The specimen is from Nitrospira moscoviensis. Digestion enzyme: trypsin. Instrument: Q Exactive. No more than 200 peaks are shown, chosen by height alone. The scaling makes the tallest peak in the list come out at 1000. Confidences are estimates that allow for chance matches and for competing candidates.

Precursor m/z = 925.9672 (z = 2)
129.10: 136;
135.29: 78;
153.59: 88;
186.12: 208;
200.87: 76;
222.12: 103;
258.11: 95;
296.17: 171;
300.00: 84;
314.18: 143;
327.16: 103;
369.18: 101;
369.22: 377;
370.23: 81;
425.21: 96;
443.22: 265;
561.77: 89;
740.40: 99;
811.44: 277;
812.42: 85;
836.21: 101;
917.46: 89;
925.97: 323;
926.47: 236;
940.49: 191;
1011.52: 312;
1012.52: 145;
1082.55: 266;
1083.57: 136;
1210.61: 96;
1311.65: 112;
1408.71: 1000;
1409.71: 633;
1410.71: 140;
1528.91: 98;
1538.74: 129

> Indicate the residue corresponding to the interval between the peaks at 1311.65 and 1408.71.
The gap comes to 97.06. The residue that fits is proline (P), residue mass 97.05.

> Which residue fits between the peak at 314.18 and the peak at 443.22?
A gap of 129.04 fits glutamate (E), residue mass 129.04.

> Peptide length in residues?
Residue count: 18.

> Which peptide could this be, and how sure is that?
GKQEPTQAAEAGSVQPPR
Chance of being right: 0.99

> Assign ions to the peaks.
b2: 186.12
int(QE): 258.11
b3-18: 296.17
b3: 314.18
int(PTQ): 327.16
y3: 369.22
y3+i: 370.23
b4-18: 425.21
b4: 443.22
y7: 740.40
y8: 811.44
parent-17^2: 917.46
parent^2: 925.97
parent^2+i: 926.47
y9: 940.49
y10: 1011.52
y10+i: 1012.52
y11: 1082.55
y12: 1210.61
y13: 1311.65
y14: 1408.71
y14+i: 1409.71
y14+2i: 1410.71

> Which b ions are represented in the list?
b2, b3 and b4.

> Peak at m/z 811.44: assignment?
m/z 811.44, ion y8, the last 8 residues (AGSVQPPR), charge 1+.